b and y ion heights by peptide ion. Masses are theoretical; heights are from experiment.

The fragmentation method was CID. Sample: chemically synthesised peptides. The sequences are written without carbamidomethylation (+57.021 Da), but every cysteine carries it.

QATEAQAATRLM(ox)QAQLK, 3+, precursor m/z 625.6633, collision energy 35
194.6314 1 y3²⁺
200.1030 2 b2
230.1499 1 y4²⁺
260.1969 7 y2
294.1792 2 y5²⁺
301.1506 4 b3
388.2554 6 y3
424.2390 3 y7²⁺
430.1932 2 b4
459.2926 9 y4
501.2303 5 b5
502.2895 21 y8²⁺
552.8134 46 y9²⁺
587.3511 12 y5
588.3319 71 y10²⁺
687.8798 80 y12²⁺
700.3260 8 b7
723.3983 91 y13²⁺
734.3865 16 y6
744.3672 4 b14²⁺
771.3632 2 b8
787.9196 29 y14²⁺
808.3965 8 b15²⁺
838.4434 100 y15²⁺
847.4706 12 y7
864.9385 5 b16²⁺
872.4108 1 b9
873.9620 8 y16²⁺
1003.5717 1 y8
1104.6194 3 y9
1141.5961 1 b11

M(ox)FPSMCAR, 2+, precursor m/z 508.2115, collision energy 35
175.1190 5 y1
246.1561 25 y2
269.1172 1 y4²⁺
295.1111 28 b2
312.6332 1 y5²⁺
361.1596 9 y6²⁺
392.1638 2 b3
406.1867 4 y3
434.6938 2 y7²⁺
479.1959 3 b4
537.2272 2 y4
610.2364 2 b5
624.2592 3 y5
721.3120 100 y6
770.2670 47 b6
841.3041 2 b7
868.3804 3 y7

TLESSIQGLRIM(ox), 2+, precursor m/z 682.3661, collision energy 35
215.1390 4 b2
279.1373 28 y2
344.1816 5 b3
367.2049 1 y6²⁺
423.7469 1 y7²⁺
431.2137 3 b4
435.2384 100 y3
467.2629 1 y8²⁺
510.7790 1 y9²⁺
518.2457 3 b5
543.3011 6 b10²⁺
548.3225 7 y4
575.3002 22 y10²⁺
599.8431 5 b11²⁺
605.3439 47 y5
631.3297 13 b6
733.4025 41 y6
759.3883 13 b7
816.4098 4 b8
846.4866 11 y7
929.4938 39 b9
933.5186 8 y8
1020.5507 16 y9
1085.5950 59 b10
1149.5933 8 y10
1198.6790 23 b11

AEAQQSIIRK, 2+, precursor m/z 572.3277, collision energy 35
201.0870 11 b2
272.1241 5 b3
303.2139 11 y2
308.7107 1 y5²⁺
372.7400 2 y6²⁺
400.1827 5 b4
416.2980 12 y3
436.7693 6 y7²⁺
472.2878 100 y8²⁺
499.2749 3 b9²⁺
528.2413 9 b5
529.3820 11 y4
536.8091 10 y9²⁺
615.2733 2 b6
616.4141 31 y5
728.3574 4 b7
744.4727 30 y6
841.4414 2 b8
872.5312 8 y7
943.5684 12 y8
997.5425 9 b9
1072.6110 1 y9

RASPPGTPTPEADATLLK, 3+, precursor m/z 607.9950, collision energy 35
187.1441 1 y3²⁺
206.6188 1 b4²⁺
228.1455 1 b2
255.1452 1 b5²⁺
260.1969 1 y2
273.1865 1 y5²⁺
283.6559 1 b6²⁺
315.1775 3 b3
330.7000 1 y6²⁺
334.1797 9 b7²⁺
366.2185 1 y7²⁺
382.7061 4 b8²⁺
412.2303 2 b4
433.2299 26 b9²⁺
474.3286 2 y4
479.2662 96 y9²⁺
481.7563 1 b10²⁺
509.2831 1 b5
545.3657 4 y5
546.2776 4 b11²⁺
566.3045 7 b6
578.3164 100 y11²⁺
581.7962 5 b12²⁺
628.8403 2 y12²⁺
639.3097 2 b13²⁺
657.3510 1 y13²⁺
660.3926 4 y6
667.3522 92 b7
674.8282 2 b14²⁺
705.8774 1 y14²⁺
725.3521 2 b15²⁺
731.4298 6 y7
754.4037 2 y15²⁺
764.4050 3 b8
781.8941 2 b16²⁺
797.9198 1 y16²⁺
833.4384 1 y17²⁺
838.4361 7 b17²⁺
860.4724 4 y8
865.4526 23 b9
957.5251 41 y9
962.5054 1 b10
1058.5729 8 y10
1091.5480 1 b11
1155.6256 5 y11
1313.6947 1 y13

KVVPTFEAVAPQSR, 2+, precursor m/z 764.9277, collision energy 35
228.1707 1 b2
262.1510 1 y2
327.2391 11 b3
364.7061 1 y7²⁺
390.2096 1 y3
401.2289 1 b7²⁺
424.2918 1 b4
429.2274 1 y8²⁺
486.2816 1 b9²⁺
487.2623 16 y4
525.3395 2 b5
553.2855 1 y10²⁺
558.2994 17 y5
570.3266 1 b11²⁺
601.8118 11 y11²⁺
634.3559 1 b12²⁺
651.3461 11 y12²⁺
657.3679 8 y6
672.4079 4 b6
728.4050 14 y7
801.4505 5 b7
857.4476 10 y8
872.4876 4 b8
971.5560 8 b9
1004.5160 6 y9
1042.5931 10 b10
1105.5636 4 y10
1139.6459 1 b11
1202.6165 100 y11
1267.7045 1 b12
1301.6848 10 y12
1354.7366 1 b13
1400.7533 4 y13

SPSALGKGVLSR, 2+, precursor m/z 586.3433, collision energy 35
175.1190 3 y1
185.0921 5 b2
262.1510 6 y2
272.1241 6 b3
330.2136 2 y6²⁺
343.1612 15 b4
358.7243 2 y7²⁺
375.2350 8 y3
399.2294 1 b9²⁺
415.2664 8 y8²⁺
450.7849 21 y9²⁺
456.2453 27 b5
474.3035 6 y4
494.3009 55 y10²⁺
499.2875 6 b11²⁺
513.2667 9 b6
531.3250 57 y5
542.8273 22 y11²⁺
641.3617 17 b7
659.4199 23 y6
698.3832 8 b8
716.4413 100 y7
797.4516 7 b9
829.5254 44 y8
900.5625 19 y9
910.5356 8 b10
987.5945 15 y10
997.5677 6 b11